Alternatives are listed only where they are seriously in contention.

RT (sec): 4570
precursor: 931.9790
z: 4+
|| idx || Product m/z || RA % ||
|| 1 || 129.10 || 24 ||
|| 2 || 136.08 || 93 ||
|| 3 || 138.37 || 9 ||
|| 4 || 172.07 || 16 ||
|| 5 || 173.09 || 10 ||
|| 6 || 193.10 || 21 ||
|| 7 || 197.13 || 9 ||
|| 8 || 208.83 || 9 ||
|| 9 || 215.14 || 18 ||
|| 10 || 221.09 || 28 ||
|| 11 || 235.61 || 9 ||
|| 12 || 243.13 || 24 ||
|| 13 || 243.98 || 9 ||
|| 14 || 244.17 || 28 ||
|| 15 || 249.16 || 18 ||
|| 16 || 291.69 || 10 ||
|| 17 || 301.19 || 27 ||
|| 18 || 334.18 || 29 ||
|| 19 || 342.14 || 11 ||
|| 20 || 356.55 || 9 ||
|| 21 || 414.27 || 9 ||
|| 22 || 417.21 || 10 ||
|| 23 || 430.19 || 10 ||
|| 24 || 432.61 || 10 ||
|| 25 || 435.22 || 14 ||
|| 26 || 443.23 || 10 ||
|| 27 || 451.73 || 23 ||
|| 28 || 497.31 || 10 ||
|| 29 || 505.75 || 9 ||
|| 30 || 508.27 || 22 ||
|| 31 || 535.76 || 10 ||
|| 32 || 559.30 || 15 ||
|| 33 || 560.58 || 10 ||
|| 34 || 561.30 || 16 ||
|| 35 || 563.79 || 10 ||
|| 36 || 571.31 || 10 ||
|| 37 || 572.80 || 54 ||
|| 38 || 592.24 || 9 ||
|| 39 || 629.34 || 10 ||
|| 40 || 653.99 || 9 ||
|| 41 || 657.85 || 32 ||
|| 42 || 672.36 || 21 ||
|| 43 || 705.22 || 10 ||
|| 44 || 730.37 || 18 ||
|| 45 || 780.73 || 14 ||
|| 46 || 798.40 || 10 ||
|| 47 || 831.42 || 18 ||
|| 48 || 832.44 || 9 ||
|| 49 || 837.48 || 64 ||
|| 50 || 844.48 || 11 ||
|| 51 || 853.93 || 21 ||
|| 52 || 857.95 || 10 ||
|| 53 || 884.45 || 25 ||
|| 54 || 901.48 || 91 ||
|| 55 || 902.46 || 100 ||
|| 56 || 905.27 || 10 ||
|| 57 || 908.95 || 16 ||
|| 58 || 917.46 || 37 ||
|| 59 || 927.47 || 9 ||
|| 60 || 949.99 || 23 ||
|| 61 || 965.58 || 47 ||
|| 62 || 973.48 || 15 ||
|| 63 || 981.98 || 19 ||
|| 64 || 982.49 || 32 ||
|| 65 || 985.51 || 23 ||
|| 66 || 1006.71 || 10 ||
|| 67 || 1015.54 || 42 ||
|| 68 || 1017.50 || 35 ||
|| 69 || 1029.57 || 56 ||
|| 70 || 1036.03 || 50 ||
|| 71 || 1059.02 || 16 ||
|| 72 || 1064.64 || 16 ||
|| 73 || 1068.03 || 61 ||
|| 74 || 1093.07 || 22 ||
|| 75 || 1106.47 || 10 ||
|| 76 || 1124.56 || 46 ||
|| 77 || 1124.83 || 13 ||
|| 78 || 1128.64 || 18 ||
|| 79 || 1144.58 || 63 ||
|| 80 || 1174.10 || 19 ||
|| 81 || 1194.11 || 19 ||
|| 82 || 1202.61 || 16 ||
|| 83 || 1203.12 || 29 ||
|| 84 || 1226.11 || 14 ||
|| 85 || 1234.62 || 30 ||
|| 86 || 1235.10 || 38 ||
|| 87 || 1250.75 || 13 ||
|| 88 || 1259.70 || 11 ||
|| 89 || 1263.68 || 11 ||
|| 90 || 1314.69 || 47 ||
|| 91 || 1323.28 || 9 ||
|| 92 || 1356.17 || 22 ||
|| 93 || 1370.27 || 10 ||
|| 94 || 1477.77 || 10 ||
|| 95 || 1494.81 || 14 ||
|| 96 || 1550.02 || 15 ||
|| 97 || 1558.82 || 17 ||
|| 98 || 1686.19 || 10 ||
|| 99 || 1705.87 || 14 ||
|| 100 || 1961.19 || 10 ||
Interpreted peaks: 244.17 is y2 +PK, 301.19 is y3 +G, 414.27 is y4 +L, 561.30 is y5 +M(+15.99), 901.48 is y8 +PKD, 1029.57 is y9 +K, 1128.64 is y10 +V, 1705.87 is y14, 917.46 is y15 2+ +Q, 981.98 is y16 2+ +E, 1017.50 is y17 2+ +A, 1068.03 is y18 2+ +T, 1124.56 is y19 2+ +L, 1234.62 is y21 2+ +GY, 172.07 is b2 +NG, 730.37 is b7, 831.42 is b8 +T, 902.46 is b9 +A, 451.73 is b9 2+, 1015.54 is b10 +I, 508.27 is b10 2+, 1144.58 is b11 +E, 572.80 is b11 2+, 629.34 is b12 2+ +L, 1314.69 is b13 +G, 657.85 is b13 2+, 1477.77 is b14 +Y, 129.10 is y1-H2O, 497.31 is y5-CH4SO, 837.48 is y8-CH4SO, 965.58 is y9-CH4SO, 1064.64 is y10-CH4SO, 908.95 is y15-NH3 2+, 949.99 is y16-CH4SO 2+, 973.48 is y16-NH3 2+, 1036.03 is y18-CH4SO 2+, 1059.02 is y18-H2O 2+, 1202.61 is y21-CH4SO 2+, 1226.11 is y21-NH3 2+, 342.14 is b4-H2O, 884.45 is b9-H2O, 563.79 is b11-H2O 2+, 927.47 is precursor-H2O 4+, 173.09 is int TA, 193.10 is int GY-CO, 197.13 is int TL-H2O, 215.14 is int TL, 221.09 is int GY, 243.13 is int IE, 334.18 is int LGY, 430.19 is int TAEQ, 435.22 is int GYLT, 136.08 is imm(Y), 982.49 is y16 2+ 13C, 1203.12 is y21-CH4SO 2+ 13C
Assignment: NGSTLKETAIELGYLTAEQFDEWVKPKDM(+15.99)LGPK [secure]
Modifications: oxidation on M29 | Molecular formula: C167H262N40O54S | Precursor mass error: +4.4 ppm | Matched intensity: 73% | Protein: Fumarate hydratase, mitochondrial (FH, P07954) | Protein's organism: Homo sapiens | Observed mass: 3723.887 Da | Order not shown by the fragments: N1-G2, S3-E7, F20-W23, P26-D28, P32-K33

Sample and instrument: Origin (species): Homo sapiens. The sample: clinical group: histologically normal; time: fetal; material: ovary; extract: basic reversed-phase peptide fractionation; method: basic reversed-phase fractionation, LTQ Orbitrap Elite; fraction: 01. Protease used: trypsin. Fragmented using HCD.